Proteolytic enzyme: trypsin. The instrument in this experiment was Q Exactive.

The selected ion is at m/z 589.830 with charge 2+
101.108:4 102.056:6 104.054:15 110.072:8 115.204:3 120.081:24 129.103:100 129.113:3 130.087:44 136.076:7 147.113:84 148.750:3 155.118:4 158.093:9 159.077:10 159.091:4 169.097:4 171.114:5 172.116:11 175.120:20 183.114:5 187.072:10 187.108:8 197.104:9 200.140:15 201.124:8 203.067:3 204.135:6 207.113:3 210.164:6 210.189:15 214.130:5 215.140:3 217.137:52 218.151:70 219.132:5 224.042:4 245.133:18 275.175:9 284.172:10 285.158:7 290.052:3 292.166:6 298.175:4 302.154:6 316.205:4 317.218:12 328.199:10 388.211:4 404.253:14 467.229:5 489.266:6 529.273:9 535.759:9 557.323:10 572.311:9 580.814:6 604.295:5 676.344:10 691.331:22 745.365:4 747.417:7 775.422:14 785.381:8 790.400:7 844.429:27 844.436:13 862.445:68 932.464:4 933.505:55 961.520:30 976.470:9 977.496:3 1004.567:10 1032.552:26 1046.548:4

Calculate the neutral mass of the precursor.
From (m/z − 1.00728) × 2 we get 1177.645 Da.

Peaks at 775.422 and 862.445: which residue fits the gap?
A difference of 87.023 is observed; it matches serine (S), residue mass 87.032.

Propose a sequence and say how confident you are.
GRVSEFVSVAK
Confidence: firm, 99%
Other candidates: none in contention

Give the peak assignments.
m/z 147.113: y1
m/z 218.151: y2
m/z 317.218: y3
m/z 404.253: y4
m/z 214.130: b2
m/z 529.273: b5
m/z 676.344: b6
m/z 775.422: b7
m/z 388.211: b7++
m/z 862.445: b8
m/z 961.520: b9
m/z 1032.552: b10
m/z 129.103: y1-H2O
m/z 130.087: y1-NH3
m/z 200.140: y2-H2O
m/z 201.124: y2-NH3
m/z 197.104: b2-NH3
m/z 844.429: b8-H2O
m/z 747.417: a7
m/z 169.097: int VS-H2O
m/z 171.114: int VA
m/z 187.108: int VS
m/z 101.108: K immonium
m/z 102.056: E immonium
m/z 120.081: F immonium
m/z 129.113: R immonium

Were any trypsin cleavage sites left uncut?
1, C-terminal to R2.

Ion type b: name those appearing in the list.
b2, b5, b6, b7, b8, b9 and b10.

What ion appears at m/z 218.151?
m/z 218.151 is assigned as y2, that is, the last 2 residues (AK), charge 1+.